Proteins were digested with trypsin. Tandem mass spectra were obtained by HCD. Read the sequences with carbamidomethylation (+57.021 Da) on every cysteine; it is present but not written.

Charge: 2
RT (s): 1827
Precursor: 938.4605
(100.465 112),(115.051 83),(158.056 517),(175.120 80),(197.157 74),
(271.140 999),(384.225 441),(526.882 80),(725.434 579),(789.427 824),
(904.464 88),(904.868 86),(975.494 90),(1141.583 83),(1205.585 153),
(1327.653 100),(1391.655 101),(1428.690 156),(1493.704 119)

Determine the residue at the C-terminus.
R, arginine.

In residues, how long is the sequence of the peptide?
It contains 16 residues.

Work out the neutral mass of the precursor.
1874.906 Da, where the mass equals 2 times (m/z − 1.00728).

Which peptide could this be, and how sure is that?
(carb)-NLLTGETEADPEM(ox)IKR
Reliability: 90%

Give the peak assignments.
b2 271.140; y6 789.427; y6-CH4SO 725.434; b1 158.056; b3 384.225; y13-CH4SO 1428.690; y10 1205.585; y12 1391.655; y12-CH4SO 1327.653; y8 975.494; y7 904.464; y10-CH4SO 1141.583; y1 175.120

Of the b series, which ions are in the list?
b1, b2 and b3.

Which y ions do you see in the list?
y1, y6, y7, y8, y10 and y12.

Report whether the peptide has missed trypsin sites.
1: after K15.